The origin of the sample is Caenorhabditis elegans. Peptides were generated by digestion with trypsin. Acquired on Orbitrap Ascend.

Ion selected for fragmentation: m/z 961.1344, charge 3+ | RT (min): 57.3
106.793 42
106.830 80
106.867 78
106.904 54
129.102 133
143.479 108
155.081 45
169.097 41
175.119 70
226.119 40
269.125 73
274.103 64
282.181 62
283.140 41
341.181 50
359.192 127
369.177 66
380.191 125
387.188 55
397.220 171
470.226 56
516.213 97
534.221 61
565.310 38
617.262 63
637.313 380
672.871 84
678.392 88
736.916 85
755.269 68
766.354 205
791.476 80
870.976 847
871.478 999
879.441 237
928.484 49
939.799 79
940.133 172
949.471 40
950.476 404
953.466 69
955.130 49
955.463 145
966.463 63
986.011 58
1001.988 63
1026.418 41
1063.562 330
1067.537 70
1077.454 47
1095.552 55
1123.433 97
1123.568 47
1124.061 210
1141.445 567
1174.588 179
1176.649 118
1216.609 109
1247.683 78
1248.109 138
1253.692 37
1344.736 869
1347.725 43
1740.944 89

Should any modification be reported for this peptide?
Yes, namely deamidation on N2 and oxidation on M5.

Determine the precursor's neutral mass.
It is 2880.381 Da, since (m/z − 1.00728) × 3 gives that value.

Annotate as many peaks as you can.
175.119 [y1], 637.313 [y5], 766.354 [y6], 879.441 [y7], 950.476 [y8], 1063.562 [y9], 1176.649 [y10], 1247.683 [y11], 1344.736 [y12], 672.871 [y12²⁺], 736.916 [y13²⁺], 1740.944 [y16], 870.976 [y16²⁺], 928.484 [y17²⁺], 1095.552 [y20²⁺], 1124.061 [y21²⁺], 1174.588 [y22²⁺], 1248.109 [y23²⁺], 274.103 [b3], 387.188 [b4], 534.221 [b5], 1026.418 [b10], 1141.445 [b11], 966.463 [b19²⁺], 1001.988 [b20²⁺], 369.177 [b4-H2O], 470.226 [b5-CH4SO], 516.213 [b5-H2O], 617.262 [b6-H2O], 1077.454 [b11-CH4SO], 1123.433 [b11-H2O], 359.192 [a4], 939.799 [precursor-CH4SO³⁺], 955.130 [precursor-H2O³⁺], 955.463 [precursor-NH3³⁺], 155.081 [int. PG], 169.097 [int. PA], 269.125 [int. PGN], 282.181 [int. PAL], 397.220 [int. PGNK], 565.310 [int. PGNKPA], 871.478 [y16²⁺ iso1], 940.133 [precursor-CH4SO³⁺ iso1]

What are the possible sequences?
TN[Deamidated]GIM[Oxidation]TGGYNDPGNKPALIALEPMYAR (0.95)

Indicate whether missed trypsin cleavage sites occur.
Zero.

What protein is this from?
Mitotic chromosome and X-chromosome-associated protein mix-1 (mix-1, Q09591), residues 673 to 699.